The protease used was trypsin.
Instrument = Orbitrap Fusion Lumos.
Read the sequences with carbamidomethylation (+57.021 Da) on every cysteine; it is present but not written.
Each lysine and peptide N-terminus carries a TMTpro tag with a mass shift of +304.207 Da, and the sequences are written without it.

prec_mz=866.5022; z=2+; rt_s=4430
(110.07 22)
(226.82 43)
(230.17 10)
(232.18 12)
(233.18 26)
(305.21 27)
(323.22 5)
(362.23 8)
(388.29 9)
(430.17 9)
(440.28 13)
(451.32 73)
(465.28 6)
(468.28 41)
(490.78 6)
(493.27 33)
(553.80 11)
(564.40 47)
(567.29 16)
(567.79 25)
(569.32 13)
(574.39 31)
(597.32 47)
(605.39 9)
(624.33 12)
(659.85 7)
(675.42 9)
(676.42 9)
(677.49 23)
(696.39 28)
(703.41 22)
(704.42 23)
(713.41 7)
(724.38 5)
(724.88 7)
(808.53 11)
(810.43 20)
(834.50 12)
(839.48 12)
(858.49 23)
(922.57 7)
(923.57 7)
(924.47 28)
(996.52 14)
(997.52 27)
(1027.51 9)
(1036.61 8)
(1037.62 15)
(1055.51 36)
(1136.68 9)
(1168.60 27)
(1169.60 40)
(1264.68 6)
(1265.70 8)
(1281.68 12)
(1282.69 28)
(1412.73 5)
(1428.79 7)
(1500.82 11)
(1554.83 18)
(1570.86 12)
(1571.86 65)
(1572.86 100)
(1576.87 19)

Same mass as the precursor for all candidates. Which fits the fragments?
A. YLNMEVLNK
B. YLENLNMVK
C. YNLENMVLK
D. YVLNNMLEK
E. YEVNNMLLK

YEVNNMLLK, labeled E. The b and y ions that match come to 4 for A, 3 for B, 6 for C, 3 for D and 14 for E.

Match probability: 0.99
Ions assigned: y1 at 451.32; y2 at 564.40; y3 at 677.49; y4 at 808.53; y5 at 922.57; y6 at 1036.61; b1 at 468.28; b2 at 597.32; b3 at 696.39; b4 at 810.43; b5 at 924.47; b6 at 1055.51; b7 at 1168.60; b8 at 1281.68; a1 at 440.28; a2 at 569.32; a6 at 1027.51; whole tag at 305.21; y5 iso1 at 923.57